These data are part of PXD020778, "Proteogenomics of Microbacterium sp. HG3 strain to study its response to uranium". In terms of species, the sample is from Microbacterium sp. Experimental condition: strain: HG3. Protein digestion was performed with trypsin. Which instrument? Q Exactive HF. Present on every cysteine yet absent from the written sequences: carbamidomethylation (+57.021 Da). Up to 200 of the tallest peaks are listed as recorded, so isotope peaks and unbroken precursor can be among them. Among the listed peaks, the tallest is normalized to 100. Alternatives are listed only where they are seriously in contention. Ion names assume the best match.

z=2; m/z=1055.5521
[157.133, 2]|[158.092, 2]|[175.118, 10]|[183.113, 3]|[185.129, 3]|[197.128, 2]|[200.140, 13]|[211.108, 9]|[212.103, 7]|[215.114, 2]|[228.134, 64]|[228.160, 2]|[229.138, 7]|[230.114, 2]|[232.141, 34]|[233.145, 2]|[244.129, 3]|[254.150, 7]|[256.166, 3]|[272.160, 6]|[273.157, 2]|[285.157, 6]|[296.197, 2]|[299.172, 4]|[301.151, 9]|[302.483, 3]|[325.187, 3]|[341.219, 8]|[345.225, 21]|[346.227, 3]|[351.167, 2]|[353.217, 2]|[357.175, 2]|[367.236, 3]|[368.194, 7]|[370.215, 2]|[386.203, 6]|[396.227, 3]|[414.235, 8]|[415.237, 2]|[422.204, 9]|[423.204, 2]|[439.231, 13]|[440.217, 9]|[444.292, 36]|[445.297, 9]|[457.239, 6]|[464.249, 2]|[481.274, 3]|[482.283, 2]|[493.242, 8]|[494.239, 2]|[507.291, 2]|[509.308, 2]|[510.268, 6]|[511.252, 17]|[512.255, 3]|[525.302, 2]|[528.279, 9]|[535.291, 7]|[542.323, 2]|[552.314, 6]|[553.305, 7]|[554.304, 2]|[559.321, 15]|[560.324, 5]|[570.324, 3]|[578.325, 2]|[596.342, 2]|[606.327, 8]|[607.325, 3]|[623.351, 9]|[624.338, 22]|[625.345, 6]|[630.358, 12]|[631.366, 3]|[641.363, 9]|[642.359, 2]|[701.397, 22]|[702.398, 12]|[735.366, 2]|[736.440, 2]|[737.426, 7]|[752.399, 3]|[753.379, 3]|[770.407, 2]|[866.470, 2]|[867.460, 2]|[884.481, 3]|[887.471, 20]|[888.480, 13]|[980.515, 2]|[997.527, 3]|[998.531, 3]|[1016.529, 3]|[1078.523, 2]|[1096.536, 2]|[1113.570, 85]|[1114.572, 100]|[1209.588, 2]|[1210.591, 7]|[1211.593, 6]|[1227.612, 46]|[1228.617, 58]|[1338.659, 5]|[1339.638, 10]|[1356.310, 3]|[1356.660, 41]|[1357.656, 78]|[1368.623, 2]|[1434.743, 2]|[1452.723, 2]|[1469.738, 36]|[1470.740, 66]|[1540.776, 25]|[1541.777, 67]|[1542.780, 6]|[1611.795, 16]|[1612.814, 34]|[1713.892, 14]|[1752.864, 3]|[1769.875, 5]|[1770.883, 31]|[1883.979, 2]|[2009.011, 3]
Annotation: 1114.57 [y_10 isotope] | 1113.57 [y_10] | 228.13 [b_2] | 1228.62 [y_11 isotope] | 1227.61 [y_11] | 1356.66 [y_12] | 444.29 [y_4] | 1469.74 [y_13] | 232.14 [y_2] | 1540.78 [y_14] | 701.40 [y_7] | 624.34 [b_7-NH3] | 345.23 [y_3] | 887.47 [y_8] | 559.32 [y_5] | 888.48 [y_8 isotope] | 200.14 [a_2] | 630.36 [y_6] | 702.40 [y_7 isotope] | 1339.64 [y_12-NH3] | 175.12 [y_1] | 641.36 [b_7] | 211.11 [b_2-NH3] | 445.30 [y_4 isotope] | 301.15 [internal GTAA] | 623.35 [b_7-H2O] | 341.22 [b_3] | 229.14 [b_2 isotope] | 737.43 [b_8-NH3] | 254.15 [internal LGT-H2O] | 1210.59 [y_11-NH3] | 212.10 [internal NP] | 386.20 [internal NLGT] | 625.35 [b_7-NH3 isotope] | 552.31 [b_6-H2O] | 272.16 [internal LGT] | 1211.59 [y_11-NH3 isotope] | 285.16 [internal NLG] | 1769.88 [y_17] | 560.32 [y_5 isotope] | 997.53 [b_10] | 256.17 [internal AAL] | 570.32 [b_6] | 631.37 [y_6 isotope] | 346.23 [y_3 isotope] | 1752.86 [y_17-NH3] | 998.53 [b_10 isotope] | 481.27 [b_5-H2O] | 244.13 [internal TAA] | 185.13 [internal AL] | 1096.54 [y_10-NH3] | 735.37 [y_13++] | 158.09 [y_1-NH3] | 357.18 [internal LEN] | 980.52 [b_10-NH3] | 736.44 [b_8-H2O] | 866.47 [b_9-NH3] | 1452.72 [y_13-NH3] | 215.11 [y_2-NH3] | 233.15 [y_2 isotope] | 230.11 [internal GTA] | 157.13 [internal AL-CO]
Match: INLGTAALENPEWAADVIGR
Estimated probability: 99%
Modifications: none
Bonds covered: 15 of 19
From protein: 1-(5-phosphoribosyl)-5-[(5-phosphoribosylamino)methylideneamino] imidazole-4-carboxamide isomerase (hisA, A0A4Y4B3E9)